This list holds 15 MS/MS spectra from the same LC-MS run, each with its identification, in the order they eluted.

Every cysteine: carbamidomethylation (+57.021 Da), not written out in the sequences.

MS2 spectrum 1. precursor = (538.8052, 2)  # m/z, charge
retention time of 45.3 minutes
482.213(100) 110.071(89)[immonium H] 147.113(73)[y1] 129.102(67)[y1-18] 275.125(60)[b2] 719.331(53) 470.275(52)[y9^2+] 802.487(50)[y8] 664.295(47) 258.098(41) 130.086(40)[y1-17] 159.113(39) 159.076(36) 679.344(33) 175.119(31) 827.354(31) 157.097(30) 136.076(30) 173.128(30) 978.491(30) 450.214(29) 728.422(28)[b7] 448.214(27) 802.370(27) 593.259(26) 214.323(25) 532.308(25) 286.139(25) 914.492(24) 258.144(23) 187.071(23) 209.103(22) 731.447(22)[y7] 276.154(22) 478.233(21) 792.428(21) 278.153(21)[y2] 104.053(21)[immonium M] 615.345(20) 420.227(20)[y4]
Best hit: HHAVIVAAMK, almost certain
Modified residues: none; Chemical formula: C48H81N15O11S; Bond coverage: 7 of 9; Neutral mass: 1075.596 Da

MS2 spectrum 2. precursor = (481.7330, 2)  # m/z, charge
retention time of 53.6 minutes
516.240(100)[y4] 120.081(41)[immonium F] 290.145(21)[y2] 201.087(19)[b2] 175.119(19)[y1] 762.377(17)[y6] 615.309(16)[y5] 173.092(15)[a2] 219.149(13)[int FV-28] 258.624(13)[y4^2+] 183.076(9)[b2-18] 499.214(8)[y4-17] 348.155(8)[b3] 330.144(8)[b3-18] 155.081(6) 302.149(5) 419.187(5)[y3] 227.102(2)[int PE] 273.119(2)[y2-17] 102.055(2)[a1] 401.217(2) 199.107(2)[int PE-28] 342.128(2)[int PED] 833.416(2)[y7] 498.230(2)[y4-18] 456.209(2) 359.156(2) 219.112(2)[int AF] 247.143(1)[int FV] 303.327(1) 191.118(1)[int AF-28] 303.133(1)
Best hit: EAFVPEDR, almost certain
Modified residues: none; Chemical formula: C42H63N11O15; Bond coverage: 7 of 7; Neutral mass: 961.451 Da

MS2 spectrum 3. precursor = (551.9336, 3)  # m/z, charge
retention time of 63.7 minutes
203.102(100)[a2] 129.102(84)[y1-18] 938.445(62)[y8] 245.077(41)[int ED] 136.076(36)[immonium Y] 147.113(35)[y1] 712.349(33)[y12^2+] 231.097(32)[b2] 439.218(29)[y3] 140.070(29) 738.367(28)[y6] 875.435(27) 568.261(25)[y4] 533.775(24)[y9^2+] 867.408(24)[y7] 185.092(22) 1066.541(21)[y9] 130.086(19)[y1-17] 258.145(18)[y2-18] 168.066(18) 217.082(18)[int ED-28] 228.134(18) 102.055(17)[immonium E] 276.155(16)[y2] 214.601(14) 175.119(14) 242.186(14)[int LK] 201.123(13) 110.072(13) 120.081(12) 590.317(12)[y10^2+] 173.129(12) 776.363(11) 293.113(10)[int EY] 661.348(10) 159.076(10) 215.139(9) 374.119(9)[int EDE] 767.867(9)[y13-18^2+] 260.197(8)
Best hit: TEDELKAEGIEYEK, almost certain
Modified residues: none; Chemical formula: C71H112N16O29; Bond coverage: 10 of 13; Neutral mass: 1652.779 Da

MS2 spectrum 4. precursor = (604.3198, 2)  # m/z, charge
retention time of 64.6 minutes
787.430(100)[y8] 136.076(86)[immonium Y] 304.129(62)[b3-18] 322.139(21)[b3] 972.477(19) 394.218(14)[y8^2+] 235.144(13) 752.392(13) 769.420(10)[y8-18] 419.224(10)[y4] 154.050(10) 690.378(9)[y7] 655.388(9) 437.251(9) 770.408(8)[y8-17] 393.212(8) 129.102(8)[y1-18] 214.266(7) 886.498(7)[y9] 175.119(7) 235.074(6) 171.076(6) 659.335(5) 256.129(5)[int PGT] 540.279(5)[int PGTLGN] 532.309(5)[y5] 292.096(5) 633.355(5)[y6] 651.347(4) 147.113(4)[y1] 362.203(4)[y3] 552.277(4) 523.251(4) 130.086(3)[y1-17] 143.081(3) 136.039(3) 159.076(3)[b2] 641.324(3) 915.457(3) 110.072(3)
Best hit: ASYVPGTLGNTK, almost certain
Modified residues: none; Chemical formula: C53H86N14O18; Bond coverage: 9 of 11; Neutral mass: 1206.625 Da

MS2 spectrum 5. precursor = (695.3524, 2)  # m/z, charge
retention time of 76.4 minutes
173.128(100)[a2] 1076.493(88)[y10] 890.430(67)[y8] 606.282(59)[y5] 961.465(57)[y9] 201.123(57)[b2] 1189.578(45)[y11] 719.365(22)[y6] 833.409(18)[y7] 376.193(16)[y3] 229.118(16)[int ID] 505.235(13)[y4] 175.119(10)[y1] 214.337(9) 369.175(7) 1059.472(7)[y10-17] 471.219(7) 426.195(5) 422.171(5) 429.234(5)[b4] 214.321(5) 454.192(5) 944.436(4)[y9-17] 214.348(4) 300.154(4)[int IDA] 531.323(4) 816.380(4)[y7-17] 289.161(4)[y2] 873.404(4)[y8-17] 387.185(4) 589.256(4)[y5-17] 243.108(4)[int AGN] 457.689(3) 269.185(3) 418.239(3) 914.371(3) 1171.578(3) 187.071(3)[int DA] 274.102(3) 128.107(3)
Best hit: SIIDAGNITESNR, almost certain
Modified residues: none; Chemical formula: C56H96N18O23; Bond coverage: 11 of 12; Neutral mass: 1388.690 Da

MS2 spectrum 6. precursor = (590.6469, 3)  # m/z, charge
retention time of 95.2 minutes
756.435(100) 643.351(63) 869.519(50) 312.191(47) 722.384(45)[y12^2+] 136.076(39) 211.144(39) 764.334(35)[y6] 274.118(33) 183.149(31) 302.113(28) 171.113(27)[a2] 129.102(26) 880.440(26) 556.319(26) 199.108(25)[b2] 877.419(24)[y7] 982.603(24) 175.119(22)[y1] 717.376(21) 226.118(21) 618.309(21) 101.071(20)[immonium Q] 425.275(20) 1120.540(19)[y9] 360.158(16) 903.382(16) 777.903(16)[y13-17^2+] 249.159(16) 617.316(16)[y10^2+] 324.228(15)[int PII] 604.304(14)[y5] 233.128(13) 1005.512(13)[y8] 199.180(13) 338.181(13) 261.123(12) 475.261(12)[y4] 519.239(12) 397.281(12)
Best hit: TPQPIIDKLCETAQR, almost certain
Modified residues: only the fixed ones; Chemical formula: C75H128N22O25S; Bond coverage: 10 of 14; Neutral mass: 1768.919 Da
Further peaks fit a co-eluting peptide: TPLIISGPVQR, 2+, precursor 590.86. Ions: b3 = 312.19, b4 = 425.28, y5 = 556.32, y6 = 643.35, y7 = 756.44, y8 = 869.52, y9 = 982.60

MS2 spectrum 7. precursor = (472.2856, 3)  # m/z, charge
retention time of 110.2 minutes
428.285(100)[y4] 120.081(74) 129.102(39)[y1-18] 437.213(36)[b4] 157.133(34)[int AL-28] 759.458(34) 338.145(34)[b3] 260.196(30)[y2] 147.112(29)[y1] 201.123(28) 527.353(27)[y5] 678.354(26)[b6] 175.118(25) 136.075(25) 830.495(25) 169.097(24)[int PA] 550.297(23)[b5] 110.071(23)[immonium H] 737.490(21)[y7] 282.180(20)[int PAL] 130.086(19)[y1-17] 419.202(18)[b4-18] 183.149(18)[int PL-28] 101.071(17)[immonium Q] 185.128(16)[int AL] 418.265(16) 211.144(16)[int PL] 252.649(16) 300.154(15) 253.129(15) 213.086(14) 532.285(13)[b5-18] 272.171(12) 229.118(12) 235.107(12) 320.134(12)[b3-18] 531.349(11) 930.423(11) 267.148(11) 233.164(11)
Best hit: EAHVIQPLVPALK, almost certain
Modified residues: none; Chemical formula: C66H111N17O17; Bond coverage: 8 of 12; Neutral mass: 1413.835 Da

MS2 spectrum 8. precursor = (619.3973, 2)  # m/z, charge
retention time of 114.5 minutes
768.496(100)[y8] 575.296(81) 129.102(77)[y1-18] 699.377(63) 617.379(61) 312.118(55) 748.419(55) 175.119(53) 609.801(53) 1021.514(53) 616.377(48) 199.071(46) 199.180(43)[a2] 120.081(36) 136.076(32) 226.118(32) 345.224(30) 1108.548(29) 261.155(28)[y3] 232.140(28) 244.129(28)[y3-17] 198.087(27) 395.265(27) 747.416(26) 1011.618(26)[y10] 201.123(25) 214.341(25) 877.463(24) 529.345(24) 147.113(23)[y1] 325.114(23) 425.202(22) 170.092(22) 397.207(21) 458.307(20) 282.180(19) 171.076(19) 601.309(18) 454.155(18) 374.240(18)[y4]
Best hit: ILDKPLALIGGK, highly likely
Modified residues: none; Chemical formula: C58H104N14O15; Bond coverage: 5 of 11; Neutral mass: 1236.780 Da

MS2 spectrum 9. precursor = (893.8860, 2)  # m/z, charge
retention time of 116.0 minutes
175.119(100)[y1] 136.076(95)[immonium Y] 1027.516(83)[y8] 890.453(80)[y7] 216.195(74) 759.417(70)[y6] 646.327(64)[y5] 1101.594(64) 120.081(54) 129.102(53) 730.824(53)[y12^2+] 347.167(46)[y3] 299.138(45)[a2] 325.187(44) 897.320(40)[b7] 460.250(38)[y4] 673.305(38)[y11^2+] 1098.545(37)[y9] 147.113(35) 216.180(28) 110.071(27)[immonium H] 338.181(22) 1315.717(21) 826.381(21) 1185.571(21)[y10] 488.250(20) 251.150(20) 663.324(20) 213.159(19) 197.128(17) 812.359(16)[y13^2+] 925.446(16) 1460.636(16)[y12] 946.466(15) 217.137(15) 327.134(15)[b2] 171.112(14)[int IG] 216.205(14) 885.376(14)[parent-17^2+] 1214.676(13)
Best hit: YYDCSAHMLWIGDR, almost certain
Modified residues: only the fixed ones; Chemical formula: C79H111N21O23S2; Bond coverage: 12 of 13; Neutral mass: 1785.757 Da

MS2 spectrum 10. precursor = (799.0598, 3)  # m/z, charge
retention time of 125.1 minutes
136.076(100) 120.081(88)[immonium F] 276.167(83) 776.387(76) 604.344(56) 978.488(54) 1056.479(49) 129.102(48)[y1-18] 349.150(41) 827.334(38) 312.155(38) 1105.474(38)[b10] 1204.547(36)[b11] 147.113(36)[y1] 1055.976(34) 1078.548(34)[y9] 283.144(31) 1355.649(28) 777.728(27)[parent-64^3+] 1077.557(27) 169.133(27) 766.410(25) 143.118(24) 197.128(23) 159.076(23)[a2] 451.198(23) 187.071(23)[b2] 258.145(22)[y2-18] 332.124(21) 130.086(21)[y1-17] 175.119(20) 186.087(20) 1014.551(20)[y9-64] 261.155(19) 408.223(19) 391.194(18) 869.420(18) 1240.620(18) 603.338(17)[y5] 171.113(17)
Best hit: DAGNLDKFDEVIAEM(+15.99)KEVVEK, highly likely
Modified residues: oxidation on M15; Chemical formula: C103H167N25O38S; Bond coverage: 6 of 20; Neutral mass: 2394.158 Da

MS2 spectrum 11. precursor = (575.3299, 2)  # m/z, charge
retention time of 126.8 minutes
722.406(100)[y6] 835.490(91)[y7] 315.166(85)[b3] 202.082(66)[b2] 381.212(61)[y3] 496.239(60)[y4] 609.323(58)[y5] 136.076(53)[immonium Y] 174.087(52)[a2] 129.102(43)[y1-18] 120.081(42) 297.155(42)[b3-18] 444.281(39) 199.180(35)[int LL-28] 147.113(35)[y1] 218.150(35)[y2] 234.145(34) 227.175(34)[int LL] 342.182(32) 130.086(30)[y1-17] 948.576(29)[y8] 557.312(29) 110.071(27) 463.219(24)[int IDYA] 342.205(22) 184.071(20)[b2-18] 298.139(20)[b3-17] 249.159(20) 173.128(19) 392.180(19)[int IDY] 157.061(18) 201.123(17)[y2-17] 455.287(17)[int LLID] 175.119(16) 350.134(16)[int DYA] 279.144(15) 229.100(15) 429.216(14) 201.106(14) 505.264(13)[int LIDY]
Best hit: NSLLLIDYAK, almost certain
Modified residues: none; Chemical formula: C53H88N12O16; Bond coverage: 8 of 9; Neutral mass: 1148.645 Da

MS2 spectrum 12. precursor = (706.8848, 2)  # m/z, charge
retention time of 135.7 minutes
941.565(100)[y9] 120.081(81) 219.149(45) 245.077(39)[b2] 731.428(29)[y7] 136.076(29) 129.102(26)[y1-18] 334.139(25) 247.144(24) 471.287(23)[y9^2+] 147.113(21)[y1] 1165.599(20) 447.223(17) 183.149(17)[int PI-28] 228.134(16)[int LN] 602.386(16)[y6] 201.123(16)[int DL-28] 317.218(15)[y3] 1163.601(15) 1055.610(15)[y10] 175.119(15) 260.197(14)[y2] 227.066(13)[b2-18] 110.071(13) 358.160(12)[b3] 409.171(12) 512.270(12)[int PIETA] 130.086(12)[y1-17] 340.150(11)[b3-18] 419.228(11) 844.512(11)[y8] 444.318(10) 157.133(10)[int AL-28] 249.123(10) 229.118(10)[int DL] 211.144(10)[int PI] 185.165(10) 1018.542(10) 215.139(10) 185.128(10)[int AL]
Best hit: EDLNPIETALGLK, almost certain
Modified residues: none; Chemical formula: C62H105N15O22; Bond coverage: 9 of 12; Neutral mass: 1411.755 Da

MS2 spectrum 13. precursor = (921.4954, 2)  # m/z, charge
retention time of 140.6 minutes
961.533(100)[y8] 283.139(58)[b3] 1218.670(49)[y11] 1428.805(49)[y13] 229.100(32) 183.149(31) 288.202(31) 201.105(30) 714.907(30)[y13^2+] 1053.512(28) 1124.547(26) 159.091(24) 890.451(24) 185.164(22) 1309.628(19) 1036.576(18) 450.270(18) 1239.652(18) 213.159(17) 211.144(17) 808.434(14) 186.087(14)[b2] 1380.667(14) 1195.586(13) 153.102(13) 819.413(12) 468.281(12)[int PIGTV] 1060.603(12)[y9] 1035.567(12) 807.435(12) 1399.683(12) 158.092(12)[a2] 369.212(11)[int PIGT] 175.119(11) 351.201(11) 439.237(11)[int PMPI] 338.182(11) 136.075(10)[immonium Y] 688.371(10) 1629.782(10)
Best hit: NAPMPIGTVPIYQALEK, highly likely
Modified residues: none; Chemical formula: C84H136N20O24S; Bond coverage: 6 of 16; Neutral mass: 1840.976 Da

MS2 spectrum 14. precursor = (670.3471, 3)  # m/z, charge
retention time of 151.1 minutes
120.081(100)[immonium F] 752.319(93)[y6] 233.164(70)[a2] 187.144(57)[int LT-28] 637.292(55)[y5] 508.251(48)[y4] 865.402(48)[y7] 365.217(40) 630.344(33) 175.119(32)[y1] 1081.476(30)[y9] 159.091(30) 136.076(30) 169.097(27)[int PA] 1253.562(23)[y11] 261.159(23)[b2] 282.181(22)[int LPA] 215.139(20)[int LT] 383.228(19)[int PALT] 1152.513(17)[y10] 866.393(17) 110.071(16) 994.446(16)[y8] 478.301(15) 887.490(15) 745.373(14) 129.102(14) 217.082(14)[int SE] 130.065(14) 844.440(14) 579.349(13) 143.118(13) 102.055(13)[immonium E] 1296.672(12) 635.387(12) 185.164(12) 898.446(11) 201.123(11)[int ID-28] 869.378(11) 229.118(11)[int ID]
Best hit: FLPALTITASEIDEGFER, almost certain
Modified residues: none; Chemical formula: C91H141N21O30; Bond coverage: 10 of 17; Neutral mass: 2008.019 Da

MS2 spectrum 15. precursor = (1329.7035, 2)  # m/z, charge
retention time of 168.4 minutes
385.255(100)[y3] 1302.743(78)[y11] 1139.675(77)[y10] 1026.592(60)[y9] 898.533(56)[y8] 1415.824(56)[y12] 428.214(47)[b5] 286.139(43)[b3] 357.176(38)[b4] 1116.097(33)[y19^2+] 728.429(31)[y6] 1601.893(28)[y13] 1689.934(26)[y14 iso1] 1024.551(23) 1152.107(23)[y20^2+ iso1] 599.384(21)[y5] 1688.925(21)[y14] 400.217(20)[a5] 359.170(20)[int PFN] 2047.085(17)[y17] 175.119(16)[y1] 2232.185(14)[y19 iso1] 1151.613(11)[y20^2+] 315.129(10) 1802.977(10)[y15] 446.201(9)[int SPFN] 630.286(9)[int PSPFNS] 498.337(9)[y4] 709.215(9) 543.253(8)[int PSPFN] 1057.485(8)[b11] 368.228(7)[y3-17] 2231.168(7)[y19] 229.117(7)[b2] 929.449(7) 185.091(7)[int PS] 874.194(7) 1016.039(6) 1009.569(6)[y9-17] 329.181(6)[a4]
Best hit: DLGAAPSPFNSWLYIQGLETLPLR, almost certain
Modified residues: none; Chemical formula: C124H188N30O35; Bond coverage: 18 of 23; Neutral mass: 2657.392 Da

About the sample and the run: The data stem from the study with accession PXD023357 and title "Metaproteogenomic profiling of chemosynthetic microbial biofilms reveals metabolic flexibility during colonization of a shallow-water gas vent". Conditions of this sample: organism: microbial mat metagenome (Epsilon- and Gammaproteobacteria); material: filamentous microbial biofilm; setting: shallow-water marine gas vent, about 3 m depth; extract: total protein, Laemmli buffer and urea, in-gel trypsin digest; method: label-free nanoLC-MS/MS, C18, Q Exactive HF, data-dependent acquisition. Digestion of the proteins employed trypsin.